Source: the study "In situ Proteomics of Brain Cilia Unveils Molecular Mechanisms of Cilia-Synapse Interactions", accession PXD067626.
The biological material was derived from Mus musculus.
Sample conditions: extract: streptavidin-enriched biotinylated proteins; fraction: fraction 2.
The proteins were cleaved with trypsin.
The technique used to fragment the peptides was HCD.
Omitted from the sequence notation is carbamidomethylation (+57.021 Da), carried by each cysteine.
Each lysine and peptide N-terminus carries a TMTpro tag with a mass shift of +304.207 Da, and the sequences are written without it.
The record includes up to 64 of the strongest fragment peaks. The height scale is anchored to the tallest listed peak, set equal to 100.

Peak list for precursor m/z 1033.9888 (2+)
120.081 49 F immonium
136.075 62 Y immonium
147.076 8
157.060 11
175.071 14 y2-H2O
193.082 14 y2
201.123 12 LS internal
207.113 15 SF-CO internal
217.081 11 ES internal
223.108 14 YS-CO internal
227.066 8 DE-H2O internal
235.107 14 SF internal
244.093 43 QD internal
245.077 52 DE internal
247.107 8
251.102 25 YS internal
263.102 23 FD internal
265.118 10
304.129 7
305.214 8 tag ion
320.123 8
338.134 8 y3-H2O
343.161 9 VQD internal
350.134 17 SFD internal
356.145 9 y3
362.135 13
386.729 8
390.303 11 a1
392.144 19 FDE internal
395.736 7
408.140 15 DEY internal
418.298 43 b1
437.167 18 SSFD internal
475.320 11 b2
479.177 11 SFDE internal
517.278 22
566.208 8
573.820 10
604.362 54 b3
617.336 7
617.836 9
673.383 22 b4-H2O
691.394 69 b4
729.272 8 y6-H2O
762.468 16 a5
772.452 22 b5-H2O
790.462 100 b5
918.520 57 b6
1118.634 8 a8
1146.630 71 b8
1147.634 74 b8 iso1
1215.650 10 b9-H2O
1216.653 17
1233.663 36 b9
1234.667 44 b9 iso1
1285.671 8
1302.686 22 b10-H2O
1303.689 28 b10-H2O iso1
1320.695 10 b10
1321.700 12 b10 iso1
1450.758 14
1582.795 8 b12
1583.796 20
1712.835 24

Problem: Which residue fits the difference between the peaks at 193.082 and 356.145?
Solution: Taking the difference yields 163.063, in agreement with tyrosine (Y), residue mass 163.063.

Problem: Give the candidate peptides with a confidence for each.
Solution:
1. LGESVQDLSSFDEYSS - confident

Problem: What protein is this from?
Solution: V-type proton ATPase subunit H (Atp6v1h, Q8BVE3), residues 342 to 357.

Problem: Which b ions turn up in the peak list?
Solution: b1, b2, b3, b4, b5, b6, b8, b9, b10 and b12.